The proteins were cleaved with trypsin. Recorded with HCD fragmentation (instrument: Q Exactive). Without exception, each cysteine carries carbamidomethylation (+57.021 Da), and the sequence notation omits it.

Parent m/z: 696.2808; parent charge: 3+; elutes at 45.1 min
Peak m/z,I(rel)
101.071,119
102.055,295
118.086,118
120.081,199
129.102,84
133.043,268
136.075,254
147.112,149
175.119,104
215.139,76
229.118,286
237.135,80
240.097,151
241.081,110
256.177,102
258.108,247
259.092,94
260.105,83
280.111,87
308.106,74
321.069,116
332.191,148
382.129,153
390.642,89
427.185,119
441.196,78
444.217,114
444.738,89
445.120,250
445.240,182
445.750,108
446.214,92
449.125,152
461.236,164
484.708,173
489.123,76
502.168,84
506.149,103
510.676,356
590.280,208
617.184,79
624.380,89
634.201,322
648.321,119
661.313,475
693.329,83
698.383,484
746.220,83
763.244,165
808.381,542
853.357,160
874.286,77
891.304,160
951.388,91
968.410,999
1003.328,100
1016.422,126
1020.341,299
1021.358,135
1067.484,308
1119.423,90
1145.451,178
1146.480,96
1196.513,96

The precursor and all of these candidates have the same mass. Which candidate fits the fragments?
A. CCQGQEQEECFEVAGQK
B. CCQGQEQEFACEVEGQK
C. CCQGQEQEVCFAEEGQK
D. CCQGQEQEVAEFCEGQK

C (CCQGQEQEVCFAEEGQK). Matches among the b and y ions: 11 for A, 12 for B, 18 for C and 15 for D.

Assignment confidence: 0.99
Annotation: 101.071 (immonium Q), 102.055 (immonium E), 120.081 (immonium F), 129.102 (y1-H2O), 133.043 (a1), 147.112 (y1), 229.118 (int(EV)), 240.097 (int(QE-H2O)), 241.081 (int(EE-H2O)), 258.108 (int(QE)), 259.092 (int(EE)), 260.105 (int(VC)), 280.111 (int(CF-CO)), 308.106 (int(CF)), 321.069 (b2), 332.191 (y3), 444.217 (y4-NH3), 449.125 (b3), 461.236 (y4), 484.708 (y8^2), 489.123 (b4-NH3), 506.149 (b4), 590.280 (y5), 617.184 (b5-NH3), 634.201 (b5), 661.313 (y6), 746.220 (b6-NH3), 763.244 (b6), 808.381 (y7), 874.286 (b7-NH3), 891.304 (b7), 951.388 (y8-NH3), 968.410 (y8), 1003.328 (b8-NH3), 1020.341 (b8), 1067.484 (y9), 1119.423 (b9), 1196.513 (y10)